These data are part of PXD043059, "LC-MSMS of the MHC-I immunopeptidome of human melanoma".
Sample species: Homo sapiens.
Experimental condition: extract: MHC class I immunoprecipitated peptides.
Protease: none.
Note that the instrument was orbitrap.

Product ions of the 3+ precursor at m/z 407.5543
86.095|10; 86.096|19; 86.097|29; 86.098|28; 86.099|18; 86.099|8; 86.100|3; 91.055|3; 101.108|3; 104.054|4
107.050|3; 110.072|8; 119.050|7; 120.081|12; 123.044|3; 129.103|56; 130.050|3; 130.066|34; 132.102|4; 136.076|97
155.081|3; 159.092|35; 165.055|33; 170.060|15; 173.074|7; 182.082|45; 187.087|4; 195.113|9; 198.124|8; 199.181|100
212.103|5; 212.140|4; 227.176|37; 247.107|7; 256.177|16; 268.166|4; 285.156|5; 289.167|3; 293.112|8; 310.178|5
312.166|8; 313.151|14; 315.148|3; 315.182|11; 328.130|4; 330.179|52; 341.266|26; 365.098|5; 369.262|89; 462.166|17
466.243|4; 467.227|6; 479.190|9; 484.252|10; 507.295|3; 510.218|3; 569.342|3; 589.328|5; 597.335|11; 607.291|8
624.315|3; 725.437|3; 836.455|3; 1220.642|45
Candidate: KSNPGIKWQY (99%)
Mods: none
Elemental formula: C57H85N15O15
Monoisotopic mass: 1219.6350 Da
Mass error: +5.0 ppm
Intensity explained: 39%
Bond coverage: 5 of 9
Protein's organism: Homo sapiens
Measured neutral mass: 1219.641 Da
Peak identities: 182.08 y1 | 624.32 y4 | 330.18 b3 | 484.25 b5 | 597.34 b6 | 725.44 b7 | 293.11 y2-NH3 | 479.19 y3-NH3 | 607.29 y4-NH3 | 198.12 b2-H2O | 312.17 b3-H2O | 313.15 b3-NH3 | 466.24 b5-H2O | 467.23 b5-NH3 | 101.11 a1 | 569.34 a6 | 1220.64 precursor | 268.17 internal PGI | 86.10 Imm-L/I | 136.08 Imm-Y | 159.09 Imm-W